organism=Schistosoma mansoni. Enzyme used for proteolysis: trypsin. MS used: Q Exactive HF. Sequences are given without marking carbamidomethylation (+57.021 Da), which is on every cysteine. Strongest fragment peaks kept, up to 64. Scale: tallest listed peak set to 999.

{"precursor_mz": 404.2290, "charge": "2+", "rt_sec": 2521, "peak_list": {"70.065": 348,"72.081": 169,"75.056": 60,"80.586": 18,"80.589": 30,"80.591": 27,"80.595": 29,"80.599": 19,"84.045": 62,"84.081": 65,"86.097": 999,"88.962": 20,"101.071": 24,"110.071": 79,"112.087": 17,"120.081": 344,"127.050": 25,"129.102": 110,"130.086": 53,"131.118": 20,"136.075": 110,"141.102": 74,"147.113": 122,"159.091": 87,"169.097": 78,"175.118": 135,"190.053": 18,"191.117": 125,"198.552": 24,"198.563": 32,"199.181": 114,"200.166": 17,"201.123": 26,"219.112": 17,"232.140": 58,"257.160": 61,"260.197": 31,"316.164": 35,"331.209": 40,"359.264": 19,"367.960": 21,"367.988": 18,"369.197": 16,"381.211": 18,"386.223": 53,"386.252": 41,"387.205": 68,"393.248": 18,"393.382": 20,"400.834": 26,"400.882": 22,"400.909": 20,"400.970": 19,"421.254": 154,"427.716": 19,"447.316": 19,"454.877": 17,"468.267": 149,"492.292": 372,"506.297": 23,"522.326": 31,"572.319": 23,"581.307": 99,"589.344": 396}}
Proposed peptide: FAPAFVR
Confidence: fairly confident
Other possibilities: none found
Calculated monoisotopic mass: 806.4439 Da | Intensity explained: 45% | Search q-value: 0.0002 | From protein: Ribosome biogenesis regulatory protein (A0A5K4F957) | Residues: 575-581 | Taxon: Schistosoma mansoni | Order not fixed by the main ion series: F1-A2, F5-V6
Assigned peaks: 589.344 [y_5], 492.292 [y_4], 70.065 [immonium P], 120.081 [immonium F], 72.081 [immonium V], 421.254 [y_3], 175.118 [y_1], 191.117 [a_2], 169.097 [internal AP], 141.102 [internal AP-CO], 387.205 [b_4], 257.160 [y_2-NH3], 316.164 [b_3], 572.319 [y_5-NH3], 219.112 [b_2], 112.087 [immonium R-NH3]